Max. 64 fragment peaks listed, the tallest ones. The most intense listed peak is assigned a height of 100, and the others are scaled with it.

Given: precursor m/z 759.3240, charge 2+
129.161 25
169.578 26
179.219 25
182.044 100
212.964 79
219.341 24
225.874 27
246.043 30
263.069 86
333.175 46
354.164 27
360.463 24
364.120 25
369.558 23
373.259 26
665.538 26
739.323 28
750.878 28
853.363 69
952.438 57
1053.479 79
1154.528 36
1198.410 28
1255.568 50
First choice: DM(ox)TTTVNYQDGEK
Estimated probability: 99%
Formula: C61H96N16O27S
Calculated monoisotopic mass: 1516.6352 Da
Mass error: -1.1 ppm
Share of listed intensity explained: 48%
Bond coverage: 7 of 12
Taxon: Bos taurus
Peptide ends: one end was not made by the enzyme
Residues whose order the peaks leave open: D1-M2, Y8-D10, G11-K13
Assigned peaks:
b2: 263.069
y3: 333.175
b3: 364.120
y6: 739.323
y7: 853.363
y8: 952.438
y9: 1053.479
y10: 1154.528
y11: 1255.568

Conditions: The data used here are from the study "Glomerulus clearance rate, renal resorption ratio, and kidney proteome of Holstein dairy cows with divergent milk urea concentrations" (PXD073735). The sample material stems from Bos taurus. Recorded for this sample: strain: German Holstein; material: kidney cortex and medulla; medium: total mixed ration, 15% crude protein. Enzyme used for proteolysis: trypsin. The instrument in this experiment was Q Exactive HF.